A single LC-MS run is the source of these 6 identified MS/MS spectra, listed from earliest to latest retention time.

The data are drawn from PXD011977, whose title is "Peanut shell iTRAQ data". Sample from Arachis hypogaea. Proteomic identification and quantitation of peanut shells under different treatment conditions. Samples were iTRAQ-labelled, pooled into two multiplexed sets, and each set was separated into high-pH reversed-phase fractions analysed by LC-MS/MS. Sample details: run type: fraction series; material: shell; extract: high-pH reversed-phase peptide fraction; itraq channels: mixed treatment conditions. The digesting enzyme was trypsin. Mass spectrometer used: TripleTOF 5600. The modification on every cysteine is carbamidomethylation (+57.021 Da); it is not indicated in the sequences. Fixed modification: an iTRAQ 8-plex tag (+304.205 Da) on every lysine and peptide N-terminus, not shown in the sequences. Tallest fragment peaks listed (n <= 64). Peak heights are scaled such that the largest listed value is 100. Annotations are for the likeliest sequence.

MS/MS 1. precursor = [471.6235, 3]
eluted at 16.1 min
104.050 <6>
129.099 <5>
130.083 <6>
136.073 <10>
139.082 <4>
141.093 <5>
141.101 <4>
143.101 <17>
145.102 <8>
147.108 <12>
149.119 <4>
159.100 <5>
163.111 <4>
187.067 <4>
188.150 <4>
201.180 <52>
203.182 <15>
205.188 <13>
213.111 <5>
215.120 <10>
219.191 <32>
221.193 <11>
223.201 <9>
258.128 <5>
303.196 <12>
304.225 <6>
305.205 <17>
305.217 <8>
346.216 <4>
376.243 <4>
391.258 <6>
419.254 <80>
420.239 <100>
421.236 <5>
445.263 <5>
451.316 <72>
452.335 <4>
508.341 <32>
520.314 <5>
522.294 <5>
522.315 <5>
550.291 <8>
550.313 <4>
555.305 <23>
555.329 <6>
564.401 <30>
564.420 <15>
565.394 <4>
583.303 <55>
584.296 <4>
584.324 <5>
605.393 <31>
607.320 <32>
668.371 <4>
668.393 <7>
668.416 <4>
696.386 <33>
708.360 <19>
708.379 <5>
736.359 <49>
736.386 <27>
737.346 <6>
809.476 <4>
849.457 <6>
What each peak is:
  451.316 y1+
  564.401 y2+
  419.254 b1+
  550.291 b2+
  607.320 b3+
  736.359 b4+
  391.258 a1+
  522.294 a2+
  708.360 a4+
  104.050 imm M
ID: NMGEILK
How sure: 0.99

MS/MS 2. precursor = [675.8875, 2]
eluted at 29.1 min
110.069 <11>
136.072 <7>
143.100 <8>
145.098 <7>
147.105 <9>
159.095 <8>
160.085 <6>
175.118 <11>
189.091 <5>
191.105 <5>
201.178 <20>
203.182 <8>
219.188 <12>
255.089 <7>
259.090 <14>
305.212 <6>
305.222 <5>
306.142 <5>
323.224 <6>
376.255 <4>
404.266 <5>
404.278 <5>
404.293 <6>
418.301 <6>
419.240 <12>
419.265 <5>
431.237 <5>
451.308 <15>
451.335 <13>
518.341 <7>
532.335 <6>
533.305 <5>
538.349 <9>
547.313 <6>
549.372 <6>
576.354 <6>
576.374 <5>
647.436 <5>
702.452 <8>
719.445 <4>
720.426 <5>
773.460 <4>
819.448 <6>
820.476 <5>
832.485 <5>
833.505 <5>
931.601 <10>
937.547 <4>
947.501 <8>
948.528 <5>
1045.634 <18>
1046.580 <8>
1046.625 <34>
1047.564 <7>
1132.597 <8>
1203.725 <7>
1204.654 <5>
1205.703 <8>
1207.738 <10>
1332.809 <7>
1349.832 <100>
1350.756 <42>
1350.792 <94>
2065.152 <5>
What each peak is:
  175.118 y1+
  431.237 y4+
  819.448 y7+
  947.501 y8+
  404.278 b1+
  532.335 b2+
  305.212 whole tag
ID: VQQFLNAAR
How sure: 0.90

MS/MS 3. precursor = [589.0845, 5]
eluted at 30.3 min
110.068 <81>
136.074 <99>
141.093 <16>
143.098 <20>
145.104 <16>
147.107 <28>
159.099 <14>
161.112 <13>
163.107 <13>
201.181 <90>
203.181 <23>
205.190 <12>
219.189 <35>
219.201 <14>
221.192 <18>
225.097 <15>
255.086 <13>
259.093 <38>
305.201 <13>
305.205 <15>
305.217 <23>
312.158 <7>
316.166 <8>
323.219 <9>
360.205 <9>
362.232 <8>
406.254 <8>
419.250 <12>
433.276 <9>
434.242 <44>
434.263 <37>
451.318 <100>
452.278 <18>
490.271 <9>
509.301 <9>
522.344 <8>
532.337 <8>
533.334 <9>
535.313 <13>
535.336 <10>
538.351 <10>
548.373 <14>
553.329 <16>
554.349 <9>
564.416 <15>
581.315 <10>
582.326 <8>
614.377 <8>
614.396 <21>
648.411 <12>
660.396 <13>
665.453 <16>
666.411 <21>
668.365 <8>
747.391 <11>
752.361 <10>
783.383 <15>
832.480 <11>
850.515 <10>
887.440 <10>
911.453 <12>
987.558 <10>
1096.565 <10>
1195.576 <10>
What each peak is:
  451.318 y1+
  614.377 y2+
  434.263 b1+
  581.315 b2+
  668.365 b3+
  783.383 b4+
  911.453 b5+
  1195.576 b8+
  406.254 a1+
  553.329 a2+
  136.074 imm Y
ID: EFSDQANVHSPEQYMEMYK
How sure: 0.90

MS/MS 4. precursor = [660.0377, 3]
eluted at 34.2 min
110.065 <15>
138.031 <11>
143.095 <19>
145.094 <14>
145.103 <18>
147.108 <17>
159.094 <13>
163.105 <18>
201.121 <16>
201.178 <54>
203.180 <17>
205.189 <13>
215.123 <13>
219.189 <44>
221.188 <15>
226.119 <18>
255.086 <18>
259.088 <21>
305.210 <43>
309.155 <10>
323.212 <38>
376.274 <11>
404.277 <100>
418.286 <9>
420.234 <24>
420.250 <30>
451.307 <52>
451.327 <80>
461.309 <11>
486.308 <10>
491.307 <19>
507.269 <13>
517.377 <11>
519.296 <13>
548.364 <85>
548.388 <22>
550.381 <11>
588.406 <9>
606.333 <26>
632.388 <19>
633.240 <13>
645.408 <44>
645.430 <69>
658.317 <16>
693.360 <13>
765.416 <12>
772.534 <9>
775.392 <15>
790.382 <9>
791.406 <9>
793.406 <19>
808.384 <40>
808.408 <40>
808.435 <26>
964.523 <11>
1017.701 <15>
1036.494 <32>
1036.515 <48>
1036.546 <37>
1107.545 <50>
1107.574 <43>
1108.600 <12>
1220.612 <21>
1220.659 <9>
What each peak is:
  451.327 y1+
  548.364 y2+
  645.430 y3+
  323.212 y3++
  404.277 b1+
  491.307 b2+
  606.333 b3+
  693.360 b4+
  808.408 b5+
  1036.515 b7+
  1107.545 b8+
  1220.612 b9+
  790.382 b5-H2O+
  305.210 whole tag
ID: VSDSDLDALLPPK
How sure: 0.99

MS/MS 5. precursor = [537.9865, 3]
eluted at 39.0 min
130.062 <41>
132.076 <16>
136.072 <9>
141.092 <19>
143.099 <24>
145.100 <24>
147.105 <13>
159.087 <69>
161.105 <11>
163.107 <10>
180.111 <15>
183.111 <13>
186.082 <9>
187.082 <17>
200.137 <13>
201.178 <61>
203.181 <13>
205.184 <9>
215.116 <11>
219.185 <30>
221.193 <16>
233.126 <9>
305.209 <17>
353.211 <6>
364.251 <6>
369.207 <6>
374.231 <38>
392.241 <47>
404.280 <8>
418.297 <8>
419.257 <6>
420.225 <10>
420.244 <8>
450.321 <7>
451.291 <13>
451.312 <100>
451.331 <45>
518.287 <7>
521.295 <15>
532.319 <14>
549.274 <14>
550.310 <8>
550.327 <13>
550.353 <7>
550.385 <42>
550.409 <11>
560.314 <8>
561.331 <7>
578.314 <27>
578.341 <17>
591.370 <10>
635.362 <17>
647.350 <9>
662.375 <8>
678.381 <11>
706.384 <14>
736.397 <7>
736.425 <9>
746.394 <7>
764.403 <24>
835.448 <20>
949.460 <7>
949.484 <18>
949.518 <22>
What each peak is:
  451.312 y1+
  550.385 y2+
  392.241 b1+
  578.314 b2+
  764.403 b3+
  835.448 b4+
  949.484 b5+
  560.314 b2-H2O+
  746.394 b3-H2O+
  364.251 a1+
  550.327 a2+
  736.397 a3+
  532.319 prec-NH3+++
  305.209 whole tag
ID: SWWANLVK
How sure: 0.99

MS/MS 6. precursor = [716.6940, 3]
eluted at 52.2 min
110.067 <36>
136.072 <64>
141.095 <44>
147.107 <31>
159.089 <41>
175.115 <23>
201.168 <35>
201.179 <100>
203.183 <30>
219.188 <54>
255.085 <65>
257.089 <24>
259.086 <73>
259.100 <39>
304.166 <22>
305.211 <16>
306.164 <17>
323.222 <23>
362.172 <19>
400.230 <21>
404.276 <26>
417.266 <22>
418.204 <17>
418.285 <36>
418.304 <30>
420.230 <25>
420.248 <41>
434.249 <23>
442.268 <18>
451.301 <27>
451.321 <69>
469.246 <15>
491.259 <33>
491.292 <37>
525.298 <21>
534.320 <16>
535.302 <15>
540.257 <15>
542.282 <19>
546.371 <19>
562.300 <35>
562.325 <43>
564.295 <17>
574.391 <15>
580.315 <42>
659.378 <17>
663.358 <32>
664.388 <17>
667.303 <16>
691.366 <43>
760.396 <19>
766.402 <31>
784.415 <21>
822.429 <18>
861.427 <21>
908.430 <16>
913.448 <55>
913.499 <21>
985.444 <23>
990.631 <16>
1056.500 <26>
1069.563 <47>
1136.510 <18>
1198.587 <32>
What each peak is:
  304.166 y2+
  580.315 y4+
  766.402 y5+
  913.448 y6+
  1069.563 y8+
  1198.587 y9+
  420.248 b1+
  491.292 b2+
  562.325 b3+
  691.366 b4+
  400.230 y3-NH3+
  562.300 y4-H2O+
  760.396 b5-H2O+
  861.427 b6-H2O+
  534.320 a3+
ID: DAAESTAEGVFWYLER
How sure: 0.99